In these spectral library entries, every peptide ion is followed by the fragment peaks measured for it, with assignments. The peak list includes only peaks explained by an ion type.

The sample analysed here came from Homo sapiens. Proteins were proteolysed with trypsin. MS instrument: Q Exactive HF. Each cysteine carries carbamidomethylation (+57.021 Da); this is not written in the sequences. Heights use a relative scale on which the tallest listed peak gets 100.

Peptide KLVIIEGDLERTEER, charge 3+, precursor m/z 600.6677
779.907:100 = y13++;
730.372:57 = y12++;
673.831:55 = y11++;
836.451:52 = y14++;
175.119:40 = y1;
466.743:39 = y7++;
304.162:28 = y2;
213.161:20 = int LV;
552.766:18 = y9++;
617.284:18 = y10++;
185.165:16 = int LV-CO;
242.186:10 = b2;
227.175:6 = int II;
323.245:6 = b3-H2O;
158.092:5 = y1-NH3;
224.176:5 = b2-H2O;
341.254:5 = b3;
112.087:5 = imm R-NH3;
199.180:4 = int II-CO;
129.113:4 = imm R;
326.245:4 = int LVI;
225.160:4 = b2-NH3;
534.249:4 = y4;
1216.538:4 = y10-NH3;
102.055:4 = imm E;
1329.617:4 = y11-NH3;
214.189:4 = a2;
345.682:3 = y5++
ID confidence: near certain, 99%

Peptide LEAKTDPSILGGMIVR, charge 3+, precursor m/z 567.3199
632.356:100 = y6;
745.442:45 = y7;
175.119:24 = y1;
575.335:24 = y5;
842.433:22 = b8;
824.413:21 = b8-H2O;
658.343:16 = b6;
243.135:15 = b2;
955.516:14 = b9;
215.140:12 = a2;
227.176:11 = int IL;
579.327:8 = y11++;
387.272:4 = y3;
213.160:4 = int IV;
246.092:4 = int GGM;
199.181:4 = int IL-CO;
937.502:3 = b9-H2O;
359.174:3 = int LGGM;
1042.612:3 = y10;
200.140:3 = int AK;
102.056:3 = imm E;
412.711:3 = b8-H2O++;
171.113:2 = int LG;
257.161:2 = y2-NH3
ID confidence: near certain, 99%